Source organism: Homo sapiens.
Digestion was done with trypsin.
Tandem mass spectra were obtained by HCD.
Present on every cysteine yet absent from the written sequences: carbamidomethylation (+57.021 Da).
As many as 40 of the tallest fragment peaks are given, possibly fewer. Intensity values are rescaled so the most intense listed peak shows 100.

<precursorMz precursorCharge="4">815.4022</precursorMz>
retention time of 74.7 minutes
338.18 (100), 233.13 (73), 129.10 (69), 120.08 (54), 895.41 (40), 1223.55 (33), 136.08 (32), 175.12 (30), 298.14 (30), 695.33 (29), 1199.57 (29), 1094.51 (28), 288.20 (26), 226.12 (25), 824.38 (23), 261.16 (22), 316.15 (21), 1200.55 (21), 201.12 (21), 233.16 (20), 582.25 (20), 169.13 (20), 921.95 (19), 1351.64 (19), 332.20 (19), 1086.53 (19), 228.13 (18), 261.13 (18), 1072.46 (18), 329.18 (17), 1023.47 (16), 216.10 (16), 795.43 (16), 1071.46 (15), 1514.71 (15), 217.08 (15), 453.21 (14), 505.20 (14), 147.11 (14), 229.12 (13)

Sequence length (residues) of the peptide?
It has 27 residues.

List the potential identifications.
- M(ox)IDELNKQVSELSQLYKEAQAELEDYR - high

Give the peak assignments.
immonium Y = 136.08; y1 = 175.12; LS internal = 201.12; SQ internal = 216.10; SE internal = 217.08; LN internal = 228.13; ID internal = 229.12; a2 = 233.13; b2 = 261.13; VSE-H2O internal = 298.14; VSE internal = 316.15; LSQ internal = 329.18; y2 = 338.18; y3 = 453.21; b4 = 505.20; y4 = 582.25; y5 = 695.33; y6 = 824.38; y7 = 895.41; y15++ = 921.95; y8 = 1023.47; y18++ = 1086.53; y9 = 1094.51; y10 = 1223.55; y11 = 1351.64; y12 = 1514.71

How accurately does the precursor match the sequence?
From the calculated m/z, 815.4013, an error of +1.1 ppm follows.

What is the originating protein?
Ankycorbin (RAI14, Q9P0K7), residues 637 to 663.